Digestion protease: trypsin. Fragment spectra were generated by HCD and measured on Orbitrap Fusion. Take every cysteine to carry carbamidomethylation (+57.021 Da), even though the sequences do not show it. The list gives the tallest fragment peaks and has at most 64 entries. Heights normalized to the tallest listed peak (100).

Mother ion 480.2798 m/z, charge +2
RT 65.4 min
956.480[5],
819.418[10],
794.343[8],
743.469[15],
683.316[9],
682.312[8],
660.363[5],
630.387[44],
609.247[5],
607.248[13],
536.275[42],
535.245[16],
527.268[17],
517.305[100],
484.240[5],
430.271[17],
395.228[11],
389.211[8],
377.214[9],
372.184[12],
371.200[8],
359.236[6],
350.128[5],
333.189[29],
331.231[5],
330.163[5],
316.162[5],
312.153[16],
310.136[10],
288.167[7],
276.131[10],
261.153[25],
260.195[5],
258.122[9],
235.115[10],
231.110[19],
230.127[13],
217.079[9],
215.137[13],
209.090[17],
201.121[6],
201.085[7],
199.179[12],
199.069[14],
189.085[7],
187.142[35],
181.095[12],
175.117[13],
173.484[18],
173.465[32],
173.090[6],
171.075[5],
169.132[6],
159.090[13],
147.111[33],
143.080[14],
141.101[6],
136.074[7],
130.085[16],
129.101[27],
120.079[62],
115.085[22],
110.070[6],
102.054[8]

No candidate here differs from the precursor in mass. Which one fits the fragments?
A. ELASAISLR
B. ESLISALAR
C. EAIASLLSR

Candidate B. Looking at matched b and y ions, we get 1 for A, 8 for B and 2 for C.

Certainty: 99%
Peak annotations: 517.31 y5, 630.39 y6, 430.27 y4, 312.15 b3-H2O, 743.47 y7, 199.07 b2-H2O, 175.12 y1, 217.08 b2, 102.05 a1, 189.09 a2, 359.24 y3, 330.16 b3